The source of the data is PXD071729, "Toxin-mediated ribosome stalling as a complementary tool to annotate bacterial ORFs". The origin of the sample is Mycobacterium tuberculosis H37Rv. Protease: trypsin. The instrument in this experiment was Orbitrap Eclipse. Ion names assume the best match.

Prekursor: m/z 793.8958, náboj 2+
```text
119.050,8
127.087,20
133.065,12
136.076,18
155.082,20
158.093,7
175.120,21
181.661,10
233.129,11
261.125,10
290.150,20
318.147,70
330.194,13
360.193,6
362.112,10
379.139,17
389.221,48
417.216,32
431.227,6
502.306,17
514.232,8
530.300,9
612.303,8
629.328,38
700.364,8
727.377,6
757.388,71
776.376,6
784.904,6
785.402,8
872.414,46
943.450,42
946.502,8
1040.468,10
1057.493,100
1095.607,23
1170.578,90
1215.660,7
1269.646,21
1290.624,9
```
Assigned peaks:
1057.493 → y10+
1170.578 → y11+
757.388 → y7+
318.147 → b3+
389.221 → a4+
872.414 → y8+
943.450 → y9+
629.328 → y5+
417.216 → b4+
1269.646 → y12+
175.120 → y1+
127.087 → a2+
290.150 → y2+
155.082 → b2+
136.076 → imm(Y)
502.306 → a5+
233.129 → int(PY-CO)
261.125 → int(PY)
1040.468 → y10-NH3+
530.300 → b5+
700.364 → y6+
612.303 → y5-NH3+
158.093 → y1-NH3+
360.193 → int(PYV)
Best hit: GPYVINADGAPLEDR, 99%
Modifications: none | Formula: C69H107N19O24 | Theoretical neutral mass: 1585.7736 Da | Mass error: +2.1 ppm | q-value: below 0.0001 | Organism: Mycobacterium tuberculosis | Observed mass: 1585.777 Da